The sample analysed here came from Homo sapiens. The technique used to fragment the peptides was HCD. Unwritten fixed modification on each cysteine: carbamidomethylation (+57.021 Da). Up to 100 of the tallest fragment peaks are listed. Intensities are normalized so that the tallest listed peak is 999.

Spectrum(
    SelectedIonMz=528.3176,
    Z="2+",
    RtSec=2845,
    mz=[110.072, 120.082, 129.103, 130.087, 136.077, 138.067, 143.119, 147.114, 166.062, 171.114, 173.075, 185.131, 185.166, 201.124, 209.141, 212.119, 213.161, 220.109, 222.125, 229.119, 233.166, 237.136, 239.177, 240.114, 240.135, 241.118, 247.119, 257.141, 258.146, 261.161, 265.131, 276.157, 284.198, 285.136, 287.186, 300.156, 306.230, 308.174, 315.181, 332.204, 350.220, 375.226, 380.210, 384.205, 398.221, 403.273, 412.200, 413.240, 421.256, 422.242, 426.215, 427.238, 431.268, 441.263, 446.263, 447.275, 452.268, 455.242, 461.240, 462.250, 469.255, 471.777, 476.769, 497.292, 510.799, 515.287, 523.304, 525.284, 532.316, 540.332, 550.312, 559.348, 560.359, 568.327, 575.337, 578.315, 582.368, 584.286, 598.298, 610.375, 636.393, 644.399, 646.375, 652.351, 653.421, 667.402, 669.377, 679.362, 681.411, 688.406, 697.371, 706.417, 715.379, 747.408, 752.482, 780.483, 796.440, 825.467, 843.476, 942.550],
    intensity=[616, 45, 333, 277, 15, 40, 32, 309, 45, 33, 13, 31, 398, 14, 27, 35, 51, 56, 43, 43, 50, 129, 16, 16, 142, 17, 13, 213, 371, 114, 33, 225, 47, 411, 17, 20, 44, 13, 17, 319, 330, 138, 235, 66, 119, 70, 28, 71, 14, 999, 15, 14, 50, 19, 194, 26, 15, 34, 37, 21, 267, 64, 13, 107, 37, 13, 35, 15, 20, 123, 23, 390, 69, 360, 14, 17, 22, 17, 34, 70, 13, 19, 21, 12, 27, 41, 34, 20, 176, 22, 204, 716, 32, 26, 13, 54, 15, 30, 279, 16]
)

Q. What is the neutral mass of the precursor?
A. Taking the proton mass 1.00728 off the m/z and then multiplying by 2 gives 1054.621 Da.

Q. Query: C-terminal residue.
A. Residue: lysine (K).

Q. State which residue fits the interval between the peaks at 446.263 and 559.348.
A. The gap equals 113.085 and corresponds to leucine or isoleucine (L/I), which has a residue mass of 113.084.

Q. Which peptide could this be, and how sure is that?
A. LVHFLAVEK
Reliability: almost certain
Other contenders: none found

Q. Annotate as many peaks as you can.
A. 422.242 is y7^2, 706.417 is y6, 110.072 is imm(H), 285.136 is HF internal, 185.166 is a2, 559.348 is y5, 258.146 is y2-H2O, 129.103 is y1-H2O, 350.220 is b3, 147.114 is y1, 843.476 is y7, 130.087 is y1-NH3, 469.255 is HFLA internal, 276.157 is y2, 257.141 is HF-CO internal, 446.263 is y4, 681.411 is b6, 375.226 is y3, 237.136 is VH internal, 398.221 is HFL internal, 261.161 is FL internal, 497.292 is b4, 413.240 is y7-H2O^2, 610.375 is b5, 384.205 is VHF internal, 471.777 is y8^2, 780.483 is b7, 213.161 is b2, 233.166 is FL-CO internal, 431.268 is FLAV internal, 284.198 is LAV internal, 120.082 is imm(F), 229.119 is VE internal, 171.114 is AV internal, 143.119 is AV-CO internal, 185.131 is LA internal, 825.467 is y7-H2O, 209.141 is VH-CO internal, 653.421 is a6, 688.406 is y6-H2O, 300.156 is AVE internal, 942.550 is y8, 201.124 is VE-CO internal, 752.482 is a7

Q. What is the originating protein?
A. Transmembrane protease serine 11B (TMPRSS11B, Q86T26), residues 35 to 43.

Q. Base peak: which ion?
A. The peak at m/z 422.242 belongs to y7^2, i.e. the last 7 residues (HFLAVEK), charge 2+.

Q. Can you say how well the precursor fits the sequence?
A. Calculation gives m/z 528.3160, hence an error of +3.0 ppm.